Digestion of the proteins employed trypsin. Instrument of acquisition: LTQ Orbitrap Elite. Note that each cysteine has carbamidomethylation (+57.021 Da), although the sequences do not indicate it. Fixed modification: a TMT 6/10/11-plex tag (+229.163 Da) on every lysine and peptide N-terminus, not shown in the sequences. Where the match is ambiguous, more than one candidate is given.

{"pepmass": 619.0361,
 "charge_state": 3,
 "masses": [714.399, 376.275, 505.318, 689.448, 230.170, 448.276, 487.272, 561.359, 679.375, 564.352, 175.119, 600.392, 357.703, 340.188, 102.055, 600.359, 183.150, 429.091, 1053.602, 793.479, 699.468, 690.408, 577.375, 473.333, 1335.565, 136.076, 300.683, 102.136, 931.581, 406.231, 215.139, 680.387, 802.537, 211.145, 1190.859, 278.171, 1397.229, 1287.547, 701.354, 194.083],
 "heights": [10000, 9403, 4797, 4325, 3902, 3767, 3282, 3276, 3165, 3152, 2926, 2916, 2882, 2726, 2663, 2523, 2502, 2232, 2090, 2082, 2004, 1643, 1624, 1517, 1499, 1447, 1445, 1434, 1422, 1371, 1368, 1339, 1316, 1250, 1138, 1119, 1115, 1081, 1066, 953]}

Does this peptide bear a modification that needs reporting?
None.

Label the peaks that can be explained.
y1 (376.275); y2 (505.318); y4 (689.448); y5 (802.537); y6 (931.581); b2 (487.272); b3 (600.359); b4 (714.399); y3-H2O (600.392); internal PLE (340.188); imm. E (102.055); tag ion (230.170)

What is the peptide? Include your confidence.
EQINPLEIALEK, probability 99%